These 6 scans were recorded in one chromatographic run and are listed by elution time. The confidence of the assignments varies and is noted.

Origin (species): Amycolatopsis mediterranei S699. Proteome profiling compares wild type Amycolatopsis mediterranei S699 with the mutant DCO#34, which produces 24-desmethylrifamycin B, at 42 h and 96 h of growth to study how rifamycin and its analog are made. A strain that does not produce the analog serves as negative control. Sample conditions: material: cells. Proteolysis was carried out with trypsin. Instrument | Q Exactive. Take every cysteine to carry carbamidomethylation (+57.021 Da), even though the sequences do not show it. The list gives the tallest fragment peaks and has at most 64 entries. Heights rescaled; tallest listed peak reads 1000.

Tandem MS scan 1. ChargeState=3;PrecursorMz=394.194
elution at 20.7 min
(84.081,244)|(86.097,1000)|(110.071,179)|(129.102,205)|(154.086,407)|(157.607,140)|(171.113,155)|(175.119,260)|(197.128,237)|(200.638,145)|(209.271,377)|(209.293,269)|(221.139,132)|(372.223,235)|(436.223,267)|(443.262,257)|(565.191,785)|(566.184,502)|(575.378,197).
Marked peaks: no ion series assigned
ID: no confident match

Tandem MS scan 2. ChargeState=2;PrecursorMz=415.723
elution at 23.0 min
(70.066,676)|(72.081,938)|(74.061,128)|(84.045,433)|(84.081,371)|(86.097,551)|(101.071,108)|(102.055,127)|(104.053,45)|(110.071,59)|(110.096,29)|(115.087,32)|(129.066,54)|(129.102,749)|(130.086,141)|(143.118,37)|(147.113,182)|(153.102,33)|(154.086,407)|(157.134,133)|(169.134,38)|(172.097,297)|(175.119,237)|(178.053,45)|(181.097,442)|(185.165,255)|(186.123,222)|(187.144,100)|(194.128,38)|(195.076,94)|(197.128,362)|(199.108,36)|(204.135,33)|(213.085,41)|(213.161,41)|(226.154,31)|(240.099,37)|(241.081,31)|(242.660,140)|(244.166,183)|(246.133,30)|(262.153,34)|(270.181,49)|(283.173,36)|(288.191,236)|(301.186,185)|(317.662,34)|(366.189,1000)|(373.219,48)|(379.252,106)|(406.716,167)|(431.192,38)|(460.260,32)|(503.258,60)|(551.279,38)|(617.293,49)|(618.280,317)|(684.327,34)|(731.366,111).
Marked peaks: no ion series assigned
ID: unidentified

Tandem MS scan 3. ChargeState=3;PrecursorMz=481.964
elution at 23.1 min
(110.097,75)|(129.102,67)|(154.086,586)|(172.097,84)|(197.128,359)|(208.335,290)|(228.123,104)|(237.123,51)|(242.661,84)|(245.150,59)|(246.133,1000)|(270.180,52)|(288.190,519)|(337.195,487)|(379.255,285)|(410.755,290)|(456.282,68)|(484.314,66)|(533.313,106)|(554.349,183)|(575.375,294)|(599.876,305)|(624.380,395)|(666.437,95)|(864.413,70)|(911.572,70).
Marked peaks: no ion series assigned
ID: none found

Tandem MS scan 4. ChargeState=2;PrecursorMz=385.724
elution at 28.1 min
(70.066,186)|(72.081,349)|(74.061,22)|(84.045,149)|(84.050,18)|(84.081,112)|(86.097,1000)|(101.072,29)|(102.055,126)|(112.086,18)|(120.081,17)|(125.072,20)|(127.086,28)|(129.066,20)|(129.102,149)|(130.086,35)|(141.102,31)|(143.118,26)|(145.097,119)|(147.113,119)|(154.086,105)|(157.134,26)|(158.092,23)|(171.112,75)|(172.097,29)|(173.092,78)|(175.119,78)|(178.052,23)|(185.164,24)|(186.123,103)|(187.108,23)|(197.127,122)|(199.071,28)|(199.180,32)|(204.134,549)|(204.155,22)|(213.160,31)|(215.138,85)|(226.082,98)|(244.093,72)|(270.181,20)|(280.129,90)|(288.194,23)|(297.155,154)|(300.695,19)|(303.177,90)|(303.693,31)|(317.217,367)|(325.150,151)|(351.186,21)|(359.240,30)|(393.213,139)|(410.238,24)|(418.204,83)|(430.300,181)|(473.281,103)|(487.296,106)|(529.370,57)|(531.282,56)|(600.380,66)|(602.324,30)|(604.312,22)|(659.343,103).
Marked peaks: 147.113 y1 | 204.134 y2 | 317.217 y3 | 430.300 y4 | 129.102 y1-H2O | 130.086 y1-NH3 | 186.123 y2-H2O | 187.108 y2-NH3 | 70.066 immonium P | 84.081 immonium K-NH3 | 86.097 immonium L/I
ID: ADPGLLGK (60%)

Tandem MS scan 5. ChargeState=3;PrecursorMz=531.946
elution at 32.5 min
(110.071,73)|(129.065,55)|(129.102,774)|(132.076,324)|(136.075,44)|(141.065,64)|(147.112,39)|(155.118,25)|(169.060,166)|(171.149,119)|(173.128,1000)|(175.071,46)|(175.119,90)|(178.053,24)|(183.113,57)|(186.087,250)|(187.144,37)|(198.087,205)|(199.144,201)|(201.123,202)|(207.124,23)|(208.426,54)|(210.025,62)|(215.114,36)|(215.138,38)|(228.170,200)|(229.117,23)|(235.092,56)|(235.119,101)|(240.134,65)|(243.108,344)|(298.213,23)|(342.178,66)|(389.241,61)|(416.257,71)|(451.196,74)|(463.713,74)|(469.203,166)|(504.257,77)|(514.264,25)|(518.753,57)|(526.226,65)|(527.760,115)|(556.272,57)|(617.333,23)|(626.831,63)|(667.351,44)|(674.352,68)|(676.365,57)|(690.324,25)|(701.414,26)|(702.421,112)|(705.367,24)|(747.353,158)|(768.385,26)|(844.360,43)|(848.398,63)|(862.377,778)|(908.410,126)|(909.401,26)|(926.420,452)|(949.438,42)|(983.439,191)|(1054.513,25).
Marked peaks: no ion series assigned
ID: unknown

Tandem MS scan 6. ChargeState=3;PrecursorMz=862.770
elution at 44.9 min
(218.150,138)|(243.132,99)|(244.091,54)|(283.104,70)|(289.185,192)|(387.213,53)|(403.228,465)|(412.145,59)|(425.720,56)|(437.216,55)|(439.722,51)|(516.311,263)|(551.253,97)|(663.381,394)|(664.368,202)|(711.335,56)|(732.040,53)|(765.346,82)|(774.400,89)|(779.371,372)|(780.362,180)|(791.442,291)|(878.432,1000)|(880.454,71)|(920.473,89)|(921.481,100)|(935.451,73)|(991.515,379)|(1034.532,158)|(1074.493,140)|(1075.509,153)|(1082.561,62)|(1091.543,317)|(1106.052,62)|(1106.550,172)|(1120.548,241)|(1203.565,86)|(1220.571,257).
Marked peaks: no ion series assigned
ID: unknown